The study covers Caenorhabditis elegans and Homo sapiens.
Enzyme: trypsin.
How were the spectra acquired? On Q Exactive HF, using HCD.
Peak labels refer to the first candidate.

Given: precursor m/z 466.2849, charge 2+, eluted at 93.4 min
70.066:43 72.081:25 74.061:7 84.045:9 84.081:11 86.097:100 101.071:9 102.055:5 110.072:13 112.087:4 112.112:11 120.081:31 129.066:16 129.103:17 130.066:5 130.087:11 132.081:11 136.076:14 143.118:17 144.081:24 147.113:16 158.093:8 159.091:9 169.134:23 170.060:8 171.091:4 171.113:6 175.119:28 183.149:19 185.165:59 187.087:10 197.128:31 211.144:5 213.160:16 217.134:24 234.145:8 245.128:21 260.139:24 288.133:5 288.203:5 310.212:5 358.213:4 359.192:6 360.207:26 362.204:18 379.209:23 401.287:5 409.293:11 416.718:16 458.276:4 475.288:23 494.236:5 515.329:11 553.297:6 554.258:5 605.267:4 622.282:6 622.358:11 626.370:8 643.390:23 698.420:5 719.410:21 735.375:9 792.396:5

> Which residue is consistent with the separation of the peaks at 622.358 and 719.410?
That is a gap of 97.052, so it matches proline (P) (residue mass 97.053).

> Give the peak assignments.
y1 +K = 147.113, y2 +S = 234.145, y4 +GA = 362.204, y5 +I = 475.288, y6 +F = 622.358, y7 +P = 719.410, y7^2+ = 360.207, b2 +IV = 213.160, b3 +P = 310.212, b7 = 698.420, y1-H2O = 129.103, y1-NH3 = 130.087, a2 = 185.165, int. GA-CO = 101.071, int. GA = 129.066, int. IG-CO = 143.118, int. VP-CO = 169.134, int. IG = 171.113, int. VP = 197.128, int. PF-CO = 217.134, int. PF = 245.128, int. PFI = 358.213, imm(P) = 70.066, imm(V) = 72.081, imm(K-NH3) = 84.081, imm(L/I) = 86.097, imm(F) = 120.081

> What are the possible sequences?
IVPFIGASK
How sure: 99%

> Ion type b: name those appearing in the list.
b2, b3 and b7.